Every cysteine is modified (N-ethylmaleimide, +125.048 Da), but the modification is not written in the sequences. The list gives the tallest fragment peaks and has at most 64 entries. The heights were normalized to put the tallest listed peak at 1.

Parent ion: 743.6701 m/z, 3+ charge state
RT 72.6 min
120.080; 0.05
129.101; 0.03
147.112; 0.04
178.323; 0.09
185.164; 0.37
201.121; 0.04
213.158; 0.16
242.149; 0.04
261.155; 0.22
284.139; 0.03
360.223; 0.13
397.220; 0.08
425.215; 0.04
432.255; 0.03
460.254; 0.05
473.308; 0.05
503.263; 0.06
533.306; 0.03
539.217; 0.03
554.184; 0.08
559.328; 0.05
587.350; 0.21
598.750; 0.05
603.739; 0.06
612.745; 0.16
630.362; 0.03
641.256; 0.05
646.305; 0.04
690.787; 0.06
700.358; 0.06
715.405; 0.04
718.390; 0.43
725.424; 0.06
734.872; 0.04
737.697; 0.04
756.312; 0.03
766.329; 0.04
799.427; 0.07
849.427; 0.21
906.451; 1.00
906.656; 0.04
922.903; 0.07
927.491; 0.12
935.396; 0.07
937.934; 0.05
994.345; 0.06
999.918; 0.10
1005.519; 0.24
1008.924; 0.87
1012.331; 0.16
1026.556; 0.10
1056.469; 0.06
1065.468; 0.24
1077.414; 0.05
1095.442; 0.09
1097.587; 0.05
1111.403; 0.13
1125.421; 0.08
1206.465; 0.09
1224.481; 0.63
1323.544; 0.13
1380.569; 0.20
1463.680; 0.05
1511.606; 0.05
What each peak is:
y9 906.451
y18++ 1008.924
b10 1224.481
y7 718.390
a2 185.164
y10 1005.519
y19++ 1065.468
y3 261.155
y8 849.427
y6 587.350
b12 1380.569
b10++ 612.745
b2 213.158
y4 360.223
b11 1323.544
y18-H2O++ 999.918
b9 1095.442
b10-H2O 1206.465
b16++ 935.396
y16++ 922.903
b10-H2O++ 603.739
y10++ 503.263
y19-H2O++ 1056.469
b12++ 690.787
y5 473.308
b13 1511.606
b9-H2O 1077.414
y13 1463.680
y8++ 425.215
b7 766.329
y1 147.112
b13++ 756.312
y1-H2O 129.101
b9-H2O++ 539.217
Call: VLGDDHECTEVGMMNLVGGK, probability 0.99
Formula: C92H149N25O33S3
Theoretical neutral mass: 2227.9912 Da
Share of listed intensity explained: 77%
Order not fixed by the main ion series: G3-D4, D5-E7, C8-T9

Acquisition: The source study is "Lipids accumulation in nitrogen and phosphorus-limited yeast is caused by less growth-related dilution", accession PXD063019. Species listed for the study: Yarrowia lipolytica and Rhodotorula toruloides. The sample: strain: IFO0880; material: cells; method: label-free data-dependent acquisition, Orbitrap Fusion Lumos. The digesting enzyme was trypsin. The fragmentation method was HCD.